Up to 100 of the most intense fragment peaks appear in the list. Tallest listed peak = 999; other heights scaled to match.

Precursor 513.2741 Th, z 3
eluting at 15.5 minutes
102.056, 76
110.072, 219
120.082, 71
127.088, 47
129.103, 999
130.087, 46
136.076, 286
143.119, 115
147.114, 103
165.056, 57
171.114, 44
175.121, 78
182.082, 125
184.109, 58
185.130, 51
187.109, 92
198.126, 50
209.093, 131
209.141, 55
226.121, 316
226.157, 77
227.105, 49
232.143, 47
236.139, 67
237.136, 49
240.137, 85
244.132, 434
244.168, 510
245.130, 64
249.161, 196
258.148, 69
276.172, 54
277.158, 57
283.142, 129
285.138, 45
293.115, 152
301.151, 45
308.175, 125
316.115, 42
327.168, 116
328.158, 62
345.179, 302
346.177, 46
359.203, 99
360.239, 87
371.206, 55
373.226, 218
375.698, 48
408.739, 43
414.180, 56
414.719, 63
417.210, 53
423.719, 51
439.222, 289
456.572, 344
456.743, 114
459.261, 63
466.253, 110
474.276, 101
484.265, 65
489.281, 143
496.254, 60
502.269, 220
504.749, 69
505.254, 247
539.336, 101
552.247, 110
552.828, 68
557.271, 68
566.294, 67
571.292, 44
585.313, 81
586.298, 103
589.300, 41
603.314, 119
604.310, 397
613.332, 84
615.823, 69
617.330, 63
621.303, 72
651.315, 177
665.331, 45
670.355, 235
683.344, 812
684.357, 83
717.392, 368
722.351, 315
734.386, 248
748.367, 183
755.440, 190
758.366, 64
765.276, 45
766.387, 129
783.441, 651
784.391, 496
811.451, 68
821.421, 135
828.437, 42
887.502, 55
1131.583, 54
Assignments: y1 = 175.12, y2 = 232.14, y3 = 360.24, y4 = 489.28, y5 = 604.31, y6 = 717.39, y6^2 = 359.20, y7^2 = 408.74, y8 = 887.50, y10 = 1131.58, y10^2 = 566.29, y11^2 = 615.82, y12^2 = 684.36, y12^3 = 456.57, b2 = 171.11, b3 = 308.18, b6 = 651.32, b7 = 722.35, b8 = 821.42, y4-18^2 = 236.14, y5-18 = 586.30, a2 = 143.12, internal DEA = 316.12, imm(E) = 102.06, imm(H) = 110.07
Putative IDs:
- AVHVDEAVLDEKGR, probability 99%
Modified residues: none | Theoretical neutral mass: 1536.7896 Da | Backbone bonds with an ion: 11 of 13 | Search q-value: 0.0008 | Specificity: one end was not made by the enzyme | Residues whose order the peaks leave open: A1-V2, D5-E6

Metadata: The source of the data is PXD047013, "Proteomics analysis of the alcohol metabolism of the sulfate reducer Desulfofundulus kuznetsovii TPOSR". Sampled organism(s): Desulfofundulus sp. TPOSR. The sample: strain: TPOSR (DSM 110707); genome: GCF_011393055.1; material: cells; treatment: methanol (20 mM) as electron donor; time: mid-exponential phase. Proteolysis was carried out with trypsin. Acquisition: HCD on Orbitrap Exploris 480.